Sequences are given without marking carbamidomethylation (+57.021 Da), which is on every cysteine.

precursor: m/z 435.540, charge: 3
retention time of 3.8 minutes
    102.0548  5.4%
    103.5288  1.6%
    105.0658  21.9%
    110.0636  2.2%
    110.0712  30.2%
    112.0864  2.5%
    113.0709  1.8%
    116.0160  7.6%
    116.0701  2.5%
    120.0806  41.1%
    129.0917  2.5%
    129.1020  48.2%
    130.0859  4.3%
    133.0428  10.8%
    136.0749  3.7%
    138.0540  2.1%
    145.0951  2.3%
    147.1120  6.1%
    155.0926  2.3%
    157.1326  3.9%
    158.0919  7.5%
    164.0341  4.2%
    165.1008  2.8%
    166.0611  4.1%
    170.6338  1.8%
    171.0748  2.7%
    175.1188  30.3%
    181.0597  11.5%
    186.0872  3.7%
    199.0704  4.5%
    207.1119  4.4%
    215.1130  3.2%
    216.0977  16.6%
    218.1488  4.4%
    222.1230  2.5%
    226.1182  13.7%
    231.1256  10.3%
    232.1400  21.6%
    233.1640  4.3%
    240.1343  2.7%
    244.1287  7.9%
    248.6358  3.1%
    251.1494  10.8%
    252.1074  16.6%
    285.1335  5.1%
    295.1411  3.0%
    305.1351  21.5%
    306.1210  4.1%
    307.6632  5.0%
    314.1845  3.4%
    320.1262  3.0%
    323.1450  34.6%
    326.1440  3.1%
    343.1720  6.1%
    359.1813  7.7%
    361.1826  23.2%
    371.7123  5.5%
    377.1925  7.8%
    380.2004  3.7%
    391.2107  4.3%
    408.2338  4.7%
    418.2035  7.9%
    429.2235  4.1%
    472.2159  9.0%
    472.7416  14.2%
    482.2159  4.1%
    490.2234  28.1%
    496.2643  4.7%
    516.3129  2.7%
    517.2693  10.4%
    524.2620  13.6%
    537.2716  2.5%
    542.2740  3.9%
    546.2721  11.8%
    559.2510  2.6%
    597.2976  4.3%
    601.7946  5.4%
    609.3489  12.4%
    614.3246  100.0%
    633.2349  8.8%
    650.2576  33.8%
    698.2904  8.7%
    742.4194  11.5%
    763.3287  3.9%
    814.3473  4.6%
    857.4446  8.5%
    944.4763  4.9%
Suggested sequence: EKHFLCEEGR
Confidence: 99%
Modifications: only the fixed ones
Explained intensity: 34%
Bonds covered: 6 of 9
Neutral mass: 1303.598 Da
Fragment annotation: {"F immonium": 120.0806, "y5": 650.2576, "y1": 175.1188, "H immonium": 110.0712, "y4": 490.2234, "y3": 361.1826, "y2": 232.1400, "b4-H2O": 524.2620, "C(cam) immonium": 133.0428, "y4-H2O": 472.2159, "y5-NH3": 633.2349, "b3-H2O": 377.1925, "y1-NH3": 158.0919, "y3-H2O": 343.1720, "a1": 102.0548, "y6": 763.3287, "b4": 542.2740, "y2-NH3": 215.1130, "b2-H2O": 240.1343, "R-NH3 immonium": 112.0864}

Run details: Peptides were generated by digestion with trypsin. Mass spectrometer used: Orbitrap Fusion Lumos.